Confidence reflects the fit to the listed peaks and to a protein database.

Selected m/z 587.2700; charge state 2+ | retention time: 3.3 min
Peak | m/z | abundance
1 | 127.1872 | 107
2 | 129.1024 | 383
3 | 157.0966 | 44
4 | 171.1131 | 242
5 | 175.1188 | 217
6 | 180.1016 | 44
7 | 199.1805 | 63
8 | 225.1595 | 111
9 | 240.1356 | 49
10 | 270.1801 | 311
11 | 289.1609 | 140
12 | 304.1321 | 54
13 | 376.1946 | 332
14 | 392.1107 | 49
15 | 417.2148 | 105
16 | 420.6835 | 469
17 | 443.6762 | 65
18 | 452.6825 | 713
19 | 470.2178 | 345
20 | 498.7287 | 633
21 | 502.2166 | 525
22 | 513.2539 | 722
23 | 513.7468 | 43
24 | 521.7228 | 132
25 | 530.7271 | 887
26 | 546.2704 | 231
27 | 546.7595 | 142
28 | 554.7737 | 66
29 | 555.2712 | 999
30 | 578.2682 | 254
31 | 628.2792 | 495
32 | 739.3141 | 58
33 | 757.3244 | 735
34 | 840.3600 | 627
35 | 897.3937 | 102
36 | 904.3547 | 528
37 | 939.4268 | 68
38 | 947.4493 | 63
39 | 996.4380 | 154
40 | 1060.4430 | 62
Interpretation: LGVM(+15.99)EDHSNR
Estimated probability: 0.99
Next best: n/a
Chemical formula: C46H76N16O18S
Precursor mass error: +0.9 ppm
Explained intensity: 90%
Bonds covered: 9 of 9
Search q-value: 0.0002
Protein's organism: Stylophora pistillata
Observed mass: 1172.525 Da
Peak assignments:
m/z 555.2712: p-CH4SO²⁺
m/z 530.7271: y9²⁺
m/z 757.3244: y6
m/z 513.2539: y4
m/z 452.6825: y7²⁺
m/z 498.7287: y9-CH4SO²⁺
m/z 840.3600: y7-CH4SO
m/z 904.3547: y7
m/z 502.2166: y8²⁺
m/z 628.2792: y5
m/z 420.6835: y7-CH4SO²⁺
m/z 129.1024: internal-GV-CO
m/z 470.2178: y8-CH4SO²⁺
m/z 376.1946: y3
m/z 270.1801: b3
m/z 578.2682: p-H2O²⁺
m/z 171.1131: b2
m/z 175.1188: y1
m/z 289.1609: y2
m/z 521.7228: y9-H2O²⁺
m/z 417.2148: b4
m/z 939.4268: y8-CH4SO
m/z 443.6762: y7-H2O²⁺
m/z 1060.4430: y9
m/z 739.3141: y6-H2O
m/z 304.1321: internal-GVM(+15.99)
m/z 392.1107: internal-M(+15.99)ED
m/z 157.0966: internal-GV

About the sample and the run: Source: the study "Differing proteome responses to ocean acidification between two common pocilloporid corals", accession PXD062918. Taxonomy: Stylophora pistillata. Tissue lysed in 5% SDS buffer with grinding and sonication, reduced (DTT), alkylated (IAA), ethanol-precipitated, digested with trypsin, C18 SPE desalted; label-free LC-MS/MS on Q Exactive HF (P. damicornis) and Orbitrap Fusion Lumos. Sample conditions: material: whole body tissue; treatment: seawater pCO2 ~480 ppm (control); time: 62 days; medium: seawater at 28 C; method: Q Exactive HF, label-free. The proteins were cleaved with trypsin. Fragmentation used: HCD.